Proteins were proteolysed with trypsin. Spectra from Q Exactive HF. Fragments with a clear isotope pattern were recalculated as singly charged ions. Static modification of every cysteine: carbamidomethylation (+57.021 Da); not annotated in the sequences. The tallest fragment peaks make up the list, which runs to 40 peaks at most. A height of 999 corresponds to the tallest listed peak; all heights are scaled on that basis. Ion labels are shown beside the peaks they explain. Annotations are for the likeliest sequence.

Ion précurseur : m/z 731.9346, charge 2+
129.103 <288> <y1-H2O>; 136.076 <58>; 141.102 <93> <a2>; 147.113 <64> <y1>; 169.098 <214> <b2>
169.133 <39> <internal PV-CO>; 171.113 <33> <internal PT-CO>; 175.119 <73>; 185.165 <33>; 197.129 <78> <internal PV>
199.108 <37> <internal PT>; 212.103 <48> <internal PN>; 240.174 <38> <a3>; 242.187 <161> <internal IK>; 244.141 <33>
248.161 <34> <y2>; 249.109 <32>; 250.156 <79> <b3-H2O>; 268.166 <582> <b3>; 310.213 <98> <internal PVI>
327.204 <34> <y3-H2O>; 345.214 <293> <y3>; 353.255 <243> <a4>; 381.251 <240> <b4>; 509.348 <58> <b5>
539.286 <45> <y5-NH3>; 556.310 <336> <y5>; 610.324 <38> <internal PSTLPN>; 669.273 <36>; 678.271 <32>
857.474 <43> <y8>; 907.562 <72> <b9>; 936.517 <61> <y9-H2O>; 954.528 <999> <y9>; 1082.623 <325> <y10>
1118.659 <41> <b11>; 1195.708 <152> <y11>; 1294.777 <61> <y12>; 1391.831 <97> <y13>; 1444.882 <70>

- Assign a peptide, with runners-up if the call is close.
  APVIKPSTLPNPTK (secure, 99%)

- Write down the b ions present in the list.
  b2, b3, b4, b5, b9 and b11.